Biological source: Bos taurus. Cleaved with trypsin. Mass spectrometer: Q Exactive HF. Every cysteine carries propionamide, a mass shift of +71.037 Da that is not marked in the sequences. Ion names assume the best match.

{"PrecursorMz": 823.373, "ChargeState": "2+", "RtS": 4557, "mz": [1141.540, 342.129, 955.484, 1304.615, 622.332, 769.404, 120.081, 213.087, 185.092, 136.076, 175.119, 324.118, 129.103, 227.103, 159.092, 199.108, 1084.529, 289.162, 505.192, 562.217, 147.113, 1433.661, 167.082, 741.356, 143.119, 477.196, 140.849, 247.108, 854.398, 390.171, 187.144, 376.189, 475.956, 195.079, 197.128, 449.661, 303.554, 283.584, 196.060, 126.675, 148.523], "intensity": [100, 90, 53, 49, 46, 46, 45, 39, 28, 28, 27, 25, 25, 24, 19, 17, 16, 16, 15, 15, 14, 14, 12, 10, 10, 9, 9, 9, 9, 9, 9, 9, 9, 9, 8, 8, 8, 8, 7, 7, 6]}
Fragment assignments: y1 175.12, y2 289.16, y5 622.33, y6 769.40, y7 955.48, y8 1084.53, y9 1141.54, y10 1304.62, y11 1433.66, b2 213.09, b3 342.13, b4 505.19, b5 562.22, b2-H2O 195.08, b3-H2O 324.12, a2 185.09, a4 477.20, internal PE-CO 199.11, internal PE 227.10, imm(F) 120.08, imm(Y) 136.08, imm(W) 159.09
Ranked matches:
- DPEYGEWFGYLNR | probable
Modifications: none; Elemental formula: C77H100N18O23; Calculated mass: 1644.7209 Da; Matched intensity: 80%; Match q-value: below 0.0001; Protein match: N-acylglucosamine 2-epimerase (RENBP, Q2KIS1); Protein positions: 352-364; Organism: Bos taurus; Order taken from the database: D1-P2, G9-L11